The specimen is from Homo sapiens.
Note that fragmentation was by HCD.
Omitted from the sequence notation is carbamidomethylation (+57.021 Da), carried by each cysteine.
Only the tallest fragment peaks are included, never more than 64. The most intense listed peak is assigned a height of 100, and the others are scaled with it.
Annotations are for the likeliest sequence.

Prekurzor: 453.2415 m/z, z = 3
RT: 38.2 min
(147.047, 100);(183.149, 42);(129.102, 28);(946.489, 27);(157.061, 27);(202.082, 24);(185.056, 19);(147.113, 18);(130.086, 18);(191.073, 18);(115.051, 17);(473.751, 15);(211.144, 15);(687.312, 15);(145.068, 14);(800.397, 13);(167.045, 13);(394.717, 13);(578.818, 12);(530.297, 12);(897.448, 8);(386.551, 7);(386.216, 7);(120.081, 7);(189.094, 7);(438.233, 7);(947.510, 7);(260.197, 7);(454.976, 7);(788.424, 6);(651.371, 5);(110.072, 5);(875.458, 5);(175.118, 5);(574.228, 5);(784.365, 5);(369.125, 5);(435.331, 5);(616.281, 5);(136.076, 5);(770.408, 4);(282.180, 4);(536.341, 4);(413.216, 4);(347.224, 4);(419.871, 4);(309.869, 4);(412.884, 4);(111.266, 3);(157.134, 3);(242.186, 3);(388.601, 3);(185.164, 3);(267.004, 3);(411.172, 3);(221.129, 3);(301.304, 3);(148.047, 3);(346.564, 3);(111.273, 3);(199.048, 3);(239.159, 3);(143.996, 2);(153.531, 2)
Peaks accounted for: y1-H2O+ = 129.10 | y8+ = 946.49 | b2+ = 202.08 | b2-NH3+ = 185.06 | y1+ = 147.11 | y1-NH3+ = 130.09 | y8++ = 473.75 | y6++ = 394.72 | y10++ = 578.82 | y9++ = 530.30 | y10+++ isotope = 386.55 | y10+++ = 386.22 | y7++ = 438.23 | y2+ = 260.20 | y6+ = 788.42 | y5+ = 651.37 | imm H = 110.07 | y7+ = 875.46 | imm Y = 136.08 | y6-H2O+ = 770.41 | int(PLA) = 282.18 | y4+ = 536.34 | y2-H2O+ = 242.19
Ranked matches:
1. SNPLASHDYILK | very strong, 99%
Modifications: none; Molecular formula: C61H96N16O19; Monoisotopic mass: 1356.7038 Da; Error: -0.8 ppm; Organism: Homo sapiens; Neutral mass: 1356.703 Da